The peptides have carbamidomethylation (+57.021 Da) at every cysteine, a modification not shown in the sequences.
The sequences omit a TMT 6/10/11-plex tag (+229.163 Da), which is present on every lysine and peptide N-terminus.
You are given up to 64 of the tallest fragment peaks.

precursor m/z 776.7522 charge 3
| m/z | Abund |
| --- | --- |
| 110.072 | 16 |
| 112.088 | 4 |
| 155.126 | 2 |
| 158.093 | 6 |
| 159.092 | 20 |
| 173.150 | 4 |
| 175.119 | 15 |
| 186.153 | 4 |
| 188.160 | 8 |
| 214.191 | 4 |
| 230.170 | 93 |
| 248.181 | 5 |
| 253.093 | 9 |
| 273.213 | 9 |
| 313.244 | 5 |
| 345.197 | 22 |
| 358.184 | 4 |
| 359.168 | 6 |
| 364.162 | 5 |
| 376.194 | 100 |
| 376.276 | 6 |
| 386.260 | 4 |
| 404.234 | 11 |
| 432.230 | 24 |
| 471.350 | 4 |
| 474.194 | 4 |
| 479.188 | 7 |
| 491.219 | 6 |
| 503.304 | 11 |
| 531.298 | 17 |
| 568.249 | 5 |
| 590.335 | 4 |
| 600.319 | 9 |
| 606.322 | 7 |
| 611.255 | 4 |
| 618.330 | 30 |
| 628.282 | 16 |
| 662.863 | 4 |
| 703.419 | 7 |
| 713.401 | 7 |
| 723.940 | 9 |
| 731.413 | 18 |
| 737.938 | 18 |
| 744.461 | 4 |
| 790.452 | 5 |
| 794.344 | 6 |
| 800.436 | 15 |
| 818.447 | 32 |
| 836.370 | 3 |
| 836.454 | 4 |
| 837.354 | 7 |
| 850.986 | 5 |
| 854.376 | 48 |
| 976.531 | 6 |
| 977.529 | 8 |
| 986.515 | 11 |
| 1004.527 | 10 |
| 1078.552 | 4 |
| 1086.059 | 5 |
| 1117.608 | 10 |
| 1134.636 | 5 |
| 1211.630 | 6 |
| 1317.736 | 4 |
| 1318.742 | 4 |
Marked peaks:
y4	376.194
tag ion	230.170
y8	854.376
b6	818.447
b4	618.330
b2	432.230
b1	345.197
imm W	159.092
b5	731.413
b9^2	737.938
b3	531.298
y6	628.282
imm H	110.072
y1	175.119
b6-18	800.436
b7-18	986.515
a3	503.304
a2	404.234
b8	1117.608
b7	1004.527
b4-18	600.319
int. HD	253.093
a5	703.419
b5-18	713.401
int. PEHD	479.188
y9^2	606.322
y8-17	837.354
y5	491.219
a7	976.531
y1-17	158.093
y4-17	359.168
y9	1211.630
a6	790.452
b11^2	850.986
int. PEH	364.162
y10^2	662.863
int. SWLK	744.461
y6-17	611.255
int. LK	471.350
a4	590.335
y4-18	358.184
imm R-17	112.088
y5-17	474.194
y8-18	836.370
Sequence: DSVSLSWLKPEHDGGSR
P(correct): 99%
Could also be: none close
Mods: only the fixed ones
Chemical formula: C96[13C]8H164N26[15N]2O32
Mass error: +3.1 ppm
Intensity explained: 86%
Bond coverage: 13 of 16
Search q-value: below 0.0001
Protein: Titin (Ttn, A2ASS6)
Residues: 28178-28194
Species: Mus musculus

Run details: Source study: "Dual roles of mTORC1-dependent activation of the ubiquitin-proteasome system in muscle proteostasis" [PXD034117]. Derived from Mus musculus. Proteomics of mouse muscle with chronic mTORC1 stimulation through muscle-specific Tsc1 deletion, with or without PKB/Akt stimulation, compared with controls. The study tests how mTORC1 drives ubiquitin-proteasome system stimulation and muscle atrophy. Recorded for this sample: material: skeletal muscle. The protein sample was treated with trypsin for digestion. Acquisition instrument: Q Exactive HF.